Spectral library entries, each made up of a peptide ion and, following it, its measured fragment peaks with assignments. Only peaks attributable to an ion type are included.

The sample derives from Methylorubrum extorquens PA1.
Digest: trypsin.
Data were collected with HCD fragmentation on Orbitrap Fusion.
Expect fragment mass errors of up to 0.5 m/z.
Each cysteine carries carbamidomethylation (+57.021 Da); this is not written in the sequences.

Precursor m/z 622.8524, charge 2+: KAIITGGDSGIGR
175.25 ... 173 = y1
200.21 ... 156 = b2
295.29 ... 216 = b3-H2O
313.04 ... 492 = b3
398.29 ... 169 = a4
402.24 ... 158 = y4
426.35 ... 678 = b4
489.38 ... 608 = y5
523.36 ... 202 = y11++
527.29 ... 175 = b5
613.80 ... 494 = parent-H2O++
661.31 ... 201 = y7
718.37 ... 472 = y8
719.41 ... 160 = y8 isotope
819.49 ... 1000 = y9
820.39 ... 445 = y9 isotope
932.64 ... 662 = y10
1045.60 ... 361 = y11
1046.54 ... 181 = y11 isotope
1116.68 ... 473 = y12
Estimated confidence: 99%

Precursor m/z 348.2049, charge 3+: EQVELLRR
175.11 ... 556 = y1
240.02 ... 268 = b2-H2O
257.93 ... 83 = b2
279.32 ... 596 = y4++
314.21 ... 110 = y2-NH3
340.24 ... 123 = b3-NH3
343.62 ... 710 = y5++
393.52 ... 1000 = y6++
427.24 ... 277 = y3-NH3
Estimated confidence: 99%

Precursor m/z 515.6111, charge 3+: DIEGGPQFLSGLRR
120.23 ... 61 = immonium F
175.14 ... 77 = y1
201.13 ... 622 = a2
229.09 ... 128 = b2
424.92 ... 110 = y7++
537.46 ... 63 = y9++
565.84 ... 131 = y10++
569.38 ... 59 = b6
571.35 ... 62 = y5-NH3
594.51 ... 670 = y11++
649.94 ... 231 = y12-H2O++
659.03 ... 1000 = y12++
848.60 ... 43 = y7
Estimated confidence: 99%

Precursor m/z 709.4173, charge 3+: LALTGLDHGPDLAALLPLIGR
175.18 ... 41 = y1
185.10 ... 145 = b2
278.12 ... 145 = y5++
298.19 ... 46 = b3
545.94 ... 118 = b11++
555.38 ... 1000 = y5
556.42 ... 323 = y5 isotope
637.97 ... 240 = b13++
668.47 ... 205 = y6
669.39 ... 106 = y6 isotope
673.62 ... 107 = b14++
781.57 ... 109 = y7
782.64 ... 59 = y7 isotope
852.68 ... 125 = y8
853.64 ... 56 = y8 isotope
864.84 ... 94 = y17++
915.39 ... 136 = y18++
971.82 ... 123 = y19++
1007.42 ... 53 = y20++
1090.68 ... 51 = b11
Estimated confidence: 99%

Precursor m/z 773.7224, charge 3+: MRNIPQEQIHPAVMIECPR
110.28 ... 128 = immonium H
175.08 ... 152 = y1
432.13 ... 160 = y3
487.28 ... 158 = a4
515.16 ... 236 = b4
536.80 ... 299 = y9++
624.46 ... 795 = b10++
674.42 ... 130 = y5
805.38 ... 269 = y6
823.74 ... 195 = b14++
880.11 ... 157 = b15++
975.57 ... 192 = y8
1072.61 ... 1000 = y9
1073.70 ... 627 = y9 isotope
1110.66 ... 470 = b9
1111.60 ... 313 = b9 isotope
1247.61 ... 248 = b10
Estimated confidence: 99%

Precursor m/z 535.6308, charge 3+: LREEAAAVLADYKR
175.18 ... 249 = y1
233.67 ... 137 = y3++
326.83 ... 258 = y5++ or b6-H2O++
383.27 ... 409 = y6++
466.38 ... 250 = y3
570.43 ... 153 = b11++
581.37 ... 413 = y4
599.44 ... 131 = b5
652.32 ... 1000 = y5
653.43 ... 456 = y5 isotope
670.52 ... 312 = b6
741.48 ... 968 = b7
742.40 ... 443 = b7 isotope
765.57 ... 909 = y6
766.53 ... 443 = y6 isotope
840.50 ... 705 = b8
841.56 ... 445 = b8 isotope
Estimated confidence: 99%